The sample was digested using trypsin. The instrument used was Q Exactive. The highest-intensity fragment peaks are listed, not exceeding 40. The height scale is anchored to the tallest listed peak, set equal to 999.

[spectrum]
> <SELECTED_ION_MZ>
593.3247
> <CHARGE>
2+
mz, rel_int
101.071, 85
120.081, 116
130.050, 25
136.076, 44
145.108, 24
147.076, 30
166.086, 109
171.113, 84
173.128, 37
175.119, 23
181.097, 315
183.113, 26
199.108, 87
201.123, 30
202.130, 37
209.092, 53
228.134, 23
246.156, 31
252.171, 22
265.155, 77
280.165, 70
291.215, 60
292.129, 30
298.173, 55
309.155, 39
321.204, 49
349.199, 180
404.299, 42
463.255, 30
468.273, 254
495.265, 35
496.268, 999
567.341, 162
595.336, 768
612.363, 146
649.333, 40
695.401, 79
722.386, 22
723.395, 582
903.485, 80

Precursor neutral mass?
1184.635 Da, where the mass equals 2 times (m/z − 1.00728).

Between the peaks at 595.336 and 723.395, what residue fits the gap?
The spacing comes out at 128.059. That corresponds to glutamine (Q), residue mass 128.059.

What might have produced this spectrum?
(+144.10)-GFFVQPTVF
How sure: confident, 99%

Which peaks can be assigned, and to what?
166.086: y1
265.155: y2
463.255: y4
202.130: b1
349.199: b2
496.268: b3
595.336: b4
723.395: b5
903.485: b7-H2O
321.204: a2
468.273: a3
567.341: a4
695.401: a5
171.113: int. PT-CO
173.128: int. TV-CO
181.097: int. PT-H2O
183.113: int. TV-H2O
199.108: int. PT
201.123: int. TV
228.134: int. VQ
101.071: Q immonium
120.081: F immonium
145.108: cleaved tag